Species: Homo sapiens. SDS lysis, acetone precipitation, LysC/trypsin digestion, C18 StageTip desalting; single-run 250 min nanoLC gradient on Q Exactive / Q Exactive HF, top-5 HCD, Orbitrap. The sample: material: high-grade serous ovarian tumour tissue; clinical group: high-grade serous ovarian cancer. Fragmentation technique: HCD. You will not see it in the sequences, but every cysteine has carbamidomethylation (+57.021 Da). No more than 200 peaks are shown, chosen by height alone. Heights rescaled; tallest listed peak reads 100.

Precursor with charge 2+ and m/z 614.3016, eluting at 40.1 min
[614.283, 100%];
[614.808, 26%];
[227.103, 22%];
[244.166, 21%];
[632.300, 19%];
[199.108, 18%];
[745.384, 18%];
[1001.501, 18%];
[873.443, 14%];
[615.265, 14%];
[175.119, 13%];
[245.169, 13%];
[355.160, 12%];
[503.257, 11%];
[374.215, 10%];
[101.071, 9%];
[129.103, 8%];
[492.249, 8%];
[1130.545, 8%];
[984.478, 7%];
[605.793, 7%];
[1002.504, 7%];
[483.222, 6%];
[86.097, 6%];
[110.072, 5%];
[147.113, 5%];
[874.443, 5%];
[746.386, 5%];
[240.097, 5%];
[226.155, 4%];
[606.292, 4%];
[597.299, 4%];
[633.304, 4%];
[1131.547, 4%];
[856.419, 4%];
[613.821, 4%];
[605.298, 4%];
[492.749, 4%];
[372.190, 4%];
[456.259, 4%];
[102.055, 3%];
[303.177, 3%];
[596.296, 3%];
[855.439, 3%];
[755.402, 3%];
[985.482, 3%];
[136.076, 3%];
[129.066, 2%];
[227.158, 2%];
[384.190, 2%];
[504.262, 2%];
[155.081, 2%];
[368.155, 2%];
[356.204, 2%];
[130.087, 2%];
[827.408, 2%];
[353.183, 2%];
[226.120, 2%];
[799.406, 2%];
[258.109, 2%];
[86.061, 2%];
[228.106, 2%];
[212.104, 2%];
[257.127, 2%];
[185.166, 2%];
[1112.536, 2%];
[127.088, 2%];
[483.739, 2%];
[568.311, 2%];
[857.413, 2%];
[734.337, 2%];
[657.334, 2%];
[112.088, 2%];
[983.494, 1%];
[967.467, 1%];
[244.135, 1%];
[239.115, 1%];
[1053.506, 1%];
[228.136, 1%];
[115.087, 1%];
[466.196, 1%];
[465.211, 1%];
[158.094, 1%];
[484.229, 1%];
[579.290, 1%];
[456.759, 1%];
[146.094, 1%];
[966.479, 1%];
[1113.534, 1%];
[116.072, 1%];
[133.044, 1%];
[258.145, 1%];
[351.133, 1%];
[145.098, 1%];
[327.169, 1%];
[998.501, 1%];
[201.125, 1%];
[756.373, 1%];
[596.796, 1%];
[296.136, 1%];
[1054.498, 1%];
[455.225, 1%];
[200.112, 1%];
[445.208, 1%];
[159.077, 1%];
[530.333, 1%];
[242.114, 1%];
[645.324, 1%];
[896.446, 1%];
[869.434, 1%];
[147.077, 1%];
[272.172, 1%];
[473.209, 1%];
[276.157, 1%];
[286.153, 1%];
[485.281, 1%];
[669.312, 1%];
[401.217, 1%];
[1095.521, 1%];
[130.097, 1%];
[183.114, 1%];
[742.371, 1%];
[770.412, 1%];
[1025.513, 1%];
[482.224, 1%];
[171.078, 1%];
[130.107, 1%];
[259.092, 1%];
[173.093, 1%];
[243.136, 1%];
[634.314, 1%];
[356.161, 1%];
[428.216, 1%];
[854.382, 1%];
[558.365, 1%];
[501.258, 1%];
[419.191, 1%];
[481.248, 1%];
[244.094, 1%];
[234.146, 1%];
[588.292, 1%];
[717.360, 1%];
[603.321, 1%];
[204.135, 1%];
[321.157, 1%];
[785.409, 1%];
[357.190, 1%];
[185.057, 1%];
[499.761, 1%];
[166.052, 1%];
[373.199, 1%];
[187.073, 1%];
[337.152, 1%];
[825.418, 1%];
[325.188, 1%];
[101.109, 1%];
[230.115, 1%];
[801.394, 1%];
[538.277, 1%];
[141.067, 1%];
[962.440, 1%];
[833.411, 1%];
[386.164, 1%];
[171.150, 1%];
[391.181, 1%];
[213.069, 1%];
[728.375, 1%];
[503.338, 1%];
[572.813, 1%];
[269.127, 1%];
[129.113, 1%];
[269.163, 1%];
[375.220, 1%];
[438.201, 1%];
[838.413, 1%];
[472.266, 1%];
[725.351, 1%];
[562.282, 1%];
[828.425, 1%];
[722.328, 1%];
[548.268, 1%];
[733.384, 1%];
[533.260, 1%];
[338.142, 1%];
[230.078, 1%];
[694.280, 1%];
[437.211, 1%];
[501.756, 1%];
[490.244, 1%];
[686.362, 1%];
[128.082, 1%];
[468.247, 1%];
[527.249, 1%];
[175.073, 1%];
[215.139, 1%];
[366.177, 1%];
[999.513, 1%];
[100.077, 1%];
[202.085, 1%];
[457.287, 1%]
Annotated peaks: 175.119 -> y1 +R, 303.177 -> y2 +Q, 374.215 -> y3 +A, 503.257 -> y4 +E, 632.300 -> y5 +E, 745.384 -> y6 +L, 373.199 -> y6^2, 873.443 -> y7 +Q, 1001.501 -> y8 +Q, 501.258 -> y8^2, 1130.545 -> y9 +E, 227.103 -> b2 +PE, 355.160 -> b3 +Q, 483.222 -> b4 +Q, 725.351 -> b6 +LE, 854.382 -> b7 +E, 158.094 -> y1-17, 286.153 -> y2-17, 356.204 -> y3-18, 357.190 -> y3-17, 855.439 -> y7-18, 856.419 -> y7-17, 428.216 -> y7-18^2, 983.494 -> y8-18, 984.478 -> y8-17, 492.249 -> y8-18^2, 1112.536 -> y9-18, 337.152 -> b3-18, 465.211 -> b4-18, 466.196 -> b4-17, 199.108 -> a2, 327.169 -> a3, 455.225 -> a4, 605.298 -> parent-18^2, 605.793 -> parent-17^2, 230.115 -> int(EQ-28), 240.097 -> int(EQ-18), 257.127 -> int(QQ), 258.109 -> int(EQ), 259.092 -> int(EE), 86.097 -> immonium L/I, 101.071 -> immonium Q, 102.055 -> immonium E, 112.088 -> immonium R-17, 129.113 -> immonium R, 200.112 -> a2 iso1, 228.106 -> b2 iso1, 356.161 -> b3 iso1, 375.220 -> y3 iso1, 484.229 -> b4 iso1, 492.749 -> y8-18^2 iso1, 501.756 -> y8^2 iso1, 504.262 -> y4 iso1, 606.292 -> parent-17^2 iso1, 633.304 -> y5 iso1, 746.386 -> y6 iso1, 874.443 -> y7 iso1, 985.482 -> y8-17 iso1, 1002.504 -> y8 iso1, 1113.534 -> y9-18 iso1, 1131.547 -> y9 iso1
First choice: PEQQLEEAQR
Estimated confidence: high, 99%
PTMs: none
Molecular formula: C50H82N16O20
Precursor mass error: -0.4 ppm
Intensity explained: 47%
Cleavages seen: 9 of 9
Precursor neutral mass: 1226.589 Da